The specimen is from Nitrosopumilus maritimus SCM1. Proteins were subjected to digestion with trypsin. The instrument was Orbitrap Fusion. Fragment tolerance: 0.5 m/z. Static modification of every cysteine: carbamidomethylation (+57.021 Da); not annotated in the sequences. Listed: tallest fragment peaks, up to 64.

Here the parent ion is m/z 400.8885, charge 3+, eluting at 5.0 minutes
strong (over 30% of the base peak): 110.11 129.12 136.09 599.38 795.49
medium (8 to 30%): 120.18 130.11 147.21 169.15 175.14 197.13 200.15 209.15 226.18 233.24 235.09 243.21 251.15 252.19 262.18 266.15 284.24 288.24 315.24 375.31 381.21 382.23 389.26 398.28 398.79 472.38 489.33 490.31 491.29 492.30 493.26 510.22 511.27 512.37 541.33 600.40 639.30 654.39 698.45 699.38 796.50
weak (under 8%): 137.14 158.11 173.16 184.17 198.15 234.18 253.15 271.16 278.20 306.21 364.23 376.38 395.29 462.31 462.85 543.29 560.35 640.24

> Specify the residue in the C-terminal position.
Arginine (R)

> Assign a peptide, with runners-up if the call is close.
  YNKPVSIHSR | very high, 99%

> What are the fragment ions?
imm(H): 110.11
imm(Y): 136.09
y1-NH3+: 158.11
y1+: 175.14
b4++: 252.19
y2+: 262.18
b2+: 278.20
y3-H2O+: 381.21
b3-NH3+ or y7-H2O++: 389.26
y7++: 398.28
y8++: 462.31
y4+: 512.37
y5+: 599.38
y5+ M+1: 600.40
y6+: 698.45
y6+ M+1: 699.38
y7+: 795.49
y7+ M+1: 796.50